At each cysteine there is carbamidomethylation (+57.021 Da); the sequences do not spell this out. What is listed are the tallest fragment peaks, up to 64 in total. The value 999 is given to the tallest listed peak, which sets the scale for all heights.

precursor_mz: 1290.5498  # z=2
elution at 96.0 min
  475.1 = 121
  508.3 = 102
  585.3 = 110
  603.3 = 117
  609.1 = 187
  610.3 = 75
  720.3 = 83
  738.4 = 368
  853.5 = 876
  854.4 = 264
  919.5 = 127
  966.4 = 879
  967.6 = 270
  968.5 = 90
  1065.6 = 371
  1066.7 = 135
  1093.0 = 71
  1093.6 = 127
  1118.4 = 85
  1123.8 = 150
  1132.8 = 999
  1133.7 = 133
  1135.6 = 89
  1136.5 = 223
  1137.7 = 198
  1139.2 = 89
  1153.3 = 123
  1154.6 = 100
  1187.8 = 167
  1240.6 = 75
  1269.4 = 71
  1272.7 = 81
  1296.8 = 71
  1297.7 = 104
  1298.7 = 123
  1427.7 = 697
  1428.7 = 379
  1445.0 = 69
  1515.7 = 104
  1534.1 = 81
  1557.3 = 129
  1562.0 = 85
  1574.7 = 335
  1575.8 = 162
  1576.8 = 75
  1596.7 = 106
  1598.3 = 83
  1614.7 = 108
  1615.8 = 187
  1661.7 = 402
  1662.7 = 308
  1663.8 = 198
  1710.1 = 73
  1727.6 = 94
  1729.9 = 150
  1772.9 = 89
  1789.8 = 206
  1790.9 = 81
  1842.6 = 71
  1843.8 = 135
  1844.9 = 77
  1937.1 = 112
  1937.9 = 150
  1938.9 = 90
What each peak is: 1132.8 [y19++], 966.4 [y8], 853.5 [y7], 1427.7 [y12], 1661.7 [y14], 1428.7 [y12 isotope], 1065.6 [y9], 738.4 [y6], 1574.7 [y13], 1662.7 [y14 isotope], 967.6 [y8 isotope], 854.4 [y7 isotope], 1136.5 [b10-NH3 or y10], 1789.8 [y15], 1575.8 [y13 isotope], 1066.7 [y9 isotope], 919.5 [b8], 1614.7 [b14], 1596.7 [b14-H2O], 1515.7 [b13], 508.3 [y4], 1135.6 [b10-H2O], 1772.9 [y15-NH3], 720.3 [y6-H2O], 1790.9 [y15 isotope], 1296.8 [y11]
Peptide call: MGQPDDFQSFMCAVIDETAFDR
Certainty: 99%
Modified residues: only the fixed ones
Theoretical neutral mass: 2579.0767 Da
Precursor error: +3.2 ppm
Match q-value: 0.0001
From protein: Multifunctional fusion protein (Tb10.70.4280, Q38BS5)
Residues: 365-386
Taxon: Trypanosoma brucei
Measured neutral mass: 2579.085 Da
Stretches of unproven order: M1-Q3, P4-F7, C12-A13, E17-T18, A19-R22

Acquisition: The sample was taken from Trypanosoma brucei brucei TREU927. Sample details: strain: TREU927; material: affinity-purified mitoribosomal small subunit assembly intermediate. The proteins had been digested by trypsin. The mass spectrometer was LTQ Orbitrap Elite. Expect fragment mass errors of up to 0.5 m/z.